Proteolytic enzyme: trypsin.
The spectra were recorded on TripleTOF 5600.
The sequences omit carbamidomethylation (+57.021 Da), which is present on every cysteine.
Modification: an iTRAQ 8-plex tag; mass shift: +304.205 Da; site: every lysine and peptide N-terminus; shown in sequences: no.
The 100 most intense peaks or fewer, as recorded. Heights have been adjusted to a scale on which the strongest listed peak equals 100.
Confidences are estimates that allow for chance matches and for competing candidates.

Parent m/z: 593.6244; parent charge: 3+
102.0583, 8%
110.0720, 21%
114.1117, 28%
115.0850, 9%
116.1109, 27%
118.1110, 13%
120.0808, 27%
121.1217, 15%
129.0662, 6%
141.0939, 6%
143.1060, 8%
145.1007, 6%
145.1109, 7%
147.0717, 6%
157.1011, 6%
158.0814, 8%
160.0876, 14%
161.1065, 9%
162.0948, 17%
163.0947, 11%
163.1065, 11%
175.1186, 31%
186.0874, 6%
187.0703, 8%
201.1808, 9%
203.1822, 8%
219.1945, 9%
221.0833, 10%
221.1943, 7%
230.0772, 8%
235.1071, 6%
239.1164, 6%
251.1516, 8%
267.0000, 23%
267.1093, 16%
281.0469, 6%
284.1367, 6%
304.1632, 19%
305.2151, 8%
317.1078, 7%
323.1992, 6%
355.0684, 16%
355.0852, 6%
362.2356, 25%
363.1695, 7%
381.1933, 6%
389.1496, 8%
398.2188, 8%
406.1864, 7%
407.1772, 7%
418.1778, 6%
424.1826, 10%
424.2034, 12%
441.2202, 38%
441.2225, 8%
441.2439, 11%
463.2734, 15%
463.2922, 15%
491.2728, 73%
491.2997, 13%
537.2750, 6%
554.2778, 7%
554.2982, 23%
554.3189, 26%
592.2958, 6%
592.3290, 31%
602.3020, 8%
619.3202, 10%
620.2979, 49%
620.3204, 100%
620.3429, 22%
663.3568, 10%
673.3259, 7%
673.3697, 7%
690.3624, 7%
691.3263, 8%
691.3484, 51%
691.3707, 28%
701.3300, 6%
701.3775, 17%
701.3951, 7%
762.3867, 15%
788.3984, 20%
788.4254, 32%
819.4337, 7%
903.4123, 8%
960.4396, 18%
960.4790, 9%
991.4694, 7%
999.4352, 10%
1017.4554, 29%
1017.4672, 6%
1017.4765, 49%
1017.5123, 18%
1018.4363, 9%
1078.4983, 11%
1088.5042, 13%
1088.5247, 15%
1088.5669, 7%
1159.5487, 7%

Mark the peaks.
| m/z | ion |
|---|---|
| 175.1186 | y1 |
| 304.1632 | y2 |
| 441.2202 | y3 |
| 554.2982 | y4 |
| 701.3775 | y5 |
| 788.3984 | y6 |
| 960.4396 | y8 |
| 1017.4765 | y9 |
| 1088.5042 | y10 |
| 1159.5487 | y11 |
| 362.2356 | b1 |
| 491.2728 | b2 |
| 620.3204 | b3 |
| 691.3484 | b4 |
| 762.3867 | b5 |
| 991.4694 | b8 |
| 1078.4983 | b9 |
| 537.2750 | y4-NH3 |
| 602.3020 | b3-H2O |
| 463.2734 | a2 |
| 663.3568 | a4 |
| 186.0874 | int AGG |
| 230.0772 | int GGD |
| 317.1078 | int GGDS |
| 398.2188 | int FIH |
| 110.0720 | H immonium |
| 305.2151 | tag ion |
| 114.1117 | reporter |
| 116.1109 | reporter |
| 118.1110 | reporter |
| 121.1217 | reporter |

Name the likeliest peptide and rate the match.
GEEAAGGDSFIHER (0.99)

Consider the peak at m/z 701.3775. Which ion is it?
The ion observed at m/z 701.3775 is y5. It represents the last 5 residues (FIHER), charge 1+.

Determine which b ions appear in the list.
b1, b2, b3, b4, b5, b8 and b9.